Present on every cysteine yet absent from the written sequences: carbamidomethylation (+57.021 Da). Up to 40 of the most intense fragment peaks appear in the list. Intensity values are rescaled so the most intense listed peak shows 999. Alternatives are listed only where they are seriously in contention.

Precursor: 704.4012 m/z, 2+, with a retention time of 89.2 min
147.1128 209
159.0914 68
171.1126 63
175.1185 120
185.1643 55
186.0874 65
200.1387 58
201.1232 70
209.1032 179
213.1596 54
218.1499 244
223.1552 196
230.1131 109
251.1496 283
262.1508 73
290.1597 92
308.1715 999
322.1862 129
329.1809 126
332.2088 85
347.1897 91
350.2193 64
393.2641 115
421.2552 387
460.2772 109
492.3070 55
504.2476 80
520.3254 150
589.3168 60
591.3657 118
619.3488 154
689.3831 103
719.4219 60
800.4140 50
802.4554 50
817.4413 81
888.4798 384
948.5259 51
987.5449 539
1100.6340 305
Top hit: VAHLVAQTQLEAK
Est. probability: 99%
Other candidates: -
Modifications: none
Error: -0.2 ppm
Intensity explained: 90%
Bond coverage: 10 of 12
Source protein: Histone-like DNA-binding protein (Rmet_4742, Q1LE22)
Position in protein: 139-151
Protein's organism: Cupriavidus metallidurans
Neutral mass: 1406.788 Da
Termini: one end was not made by the enzyme
Stretches of unproven order: V1-A2, T8-Q9
Marked peaks: y1 at 147.1128, b2 at 171.1126, LV-CO internal at 185.1643, y2-H2O at 200.1387, y2-NH3 at 201.1232, AH internal at 209.1032, LV internal at 213.1596, y2 at 218.1499, HL-CO internal at 223.1552, QT internal at 230.1131, HL internal at 251.1496, b3-H2O at 290.1597, b3 at 308.1715, AHL internal at 322.1862, y3-H2O at 329.1809, y3 at 347.1897, HLV internal at 350.2193, a4 at 393.2641, b4 at 421.2552, y4 at 460.2772, b5 at 520.3254, b6 at 591.3657, y11²⁺ at 619.3488, y6 at 689.3831, b7 at 719.4219, y7-NH3 at 800.4140, b8-H2O at 802.4554, y7 at 817.4413, y8 at 888.4798, b9 at 948.5259, y9 at 987.5449, y10 at 1100.6340

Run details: Taxonomy: Cupriavidus metallidurans CH34. The sample: medium: Tris-buffered mineral salt medium with sodium gluconate. Proteins were digested with trypsin. Acquired on Orbitrap Exploris 480 with HCD.